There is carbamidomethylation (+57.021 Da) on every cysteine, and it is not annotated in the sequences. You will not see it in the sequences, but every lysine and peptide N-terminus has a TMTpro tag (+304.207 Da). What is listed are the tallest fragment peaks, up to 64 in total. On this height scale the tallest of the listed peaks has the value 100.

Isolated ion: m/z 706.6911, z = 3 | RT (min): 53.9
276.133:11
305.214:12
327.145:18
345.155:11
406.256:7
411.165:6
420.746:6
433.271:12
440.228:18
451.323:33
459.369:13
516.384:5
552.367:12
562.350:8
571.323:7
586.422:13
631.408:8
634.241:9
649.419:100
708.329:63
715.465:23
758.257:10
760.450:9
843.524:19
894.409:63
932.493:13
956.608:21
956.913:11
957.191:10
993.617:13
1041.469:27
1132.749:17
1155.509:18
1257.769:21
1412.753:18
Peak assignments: 451.32 y1 +K | 552.37 y2 +T | 649.42 y3 +P | 433.27 b1 +Q | 708.33 b3 +CD | 894.41 b4 +W | 1041.47 b5 +F | 631.41 y3-H2O | 760.45 y4-NH3 | 932.49 y6-NH3 | 276.13 internal FQ | 305.21 tag ion
Candidate: QCDWFQGDQPTK
Confidence: 99%
Modifications: only the fixed ones; Molecular formula: C81[13C]14H142N20[15N]4O28S; Calculated monoisotopic mass: 2117.0497 Da; Error: +0.8 ppm; Matched intensity: 55%; Bonds covered: 7 of 11; Protein's organism: Homo sapiens; Observed mass: 2117.051 Da

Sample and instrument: Sample from Homo sapiens. The sample: run type: fraction series; extract: whole proteome (no phospho-enrichment); tmt channels: vehicle (DMSO) or ALK inhibitor (AL1), monoculture or coculture with fibroblasts, 4 replicates each; fraction: 14. The peptides come from proteins digested with trypsin. The instrument used was Q Exactive.